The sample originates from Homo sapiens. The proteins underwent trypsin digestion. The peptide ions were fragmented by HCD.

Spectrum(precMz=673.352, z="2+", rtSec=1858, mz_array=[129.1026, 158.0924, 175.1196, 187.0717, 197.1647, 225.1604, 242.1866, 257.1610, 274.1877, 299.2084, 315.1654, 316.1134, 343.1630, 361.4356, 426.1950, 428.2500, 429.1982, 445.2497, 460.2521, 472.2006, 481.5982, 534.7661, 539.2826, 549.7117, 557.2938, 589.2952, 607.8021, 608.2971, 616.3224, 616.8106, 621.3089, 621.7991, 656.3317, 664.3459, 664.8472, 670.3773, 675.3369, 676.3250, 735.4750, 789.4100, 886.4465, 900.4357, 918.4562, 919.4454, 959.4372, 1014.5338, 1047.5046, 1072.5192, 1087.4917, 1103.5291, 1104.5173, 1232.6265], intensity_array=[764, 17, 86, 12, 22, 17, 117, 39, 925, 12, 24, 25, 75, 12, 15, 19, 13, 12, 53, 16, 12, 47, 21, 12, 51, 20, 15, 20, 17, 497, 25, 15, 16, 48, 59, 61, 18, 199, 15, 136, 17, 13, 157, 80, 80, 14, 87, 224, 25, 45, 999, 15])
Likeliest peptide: IKGEELSEAN[Deamidated]VR, probability 0.99
Formula: C56H96N16O22 | Monoisotopic mass: 1344.6885 Da | Bond coverage: 10 of 11 | Source protein: Dynactin subunit 1 (DCTN1, Q14203) | Protein positions: 961-972 | Species: Homo sapiens | Measured neutral mass: 1344.689 Da | Stretches of unproven order: A9-N10
Annotation:
y10 1104.5173
y2 274.1877
y11++ 616.8106
b10 1072.5192
y6 676.3250
y8 918.4562
y7 789.4100
b2 242.1866
y9 1047.5046
y1 175.1196
b6 670.3773
parent-H2O++ isotope 664.8472
y4 460.2521
b5 557.2938
parent-H2O++ 664.3459
y2-NH3 257.1610
y10-NH3 1087.4917
GEE internal 316.1134
KGE internal 315.1654
b5-H2O 539.2826
y5 589.2952
y11-NH3++ 608.2971
b4 428.2500
y1-NH3 158.0924
b2-NH3 225.1604
b8 886.4465
y11-H2O++ 607.8021
y8-H2O 900.4357
GEEL internal 429.1982
b3 299.2084
GE internal 187.0717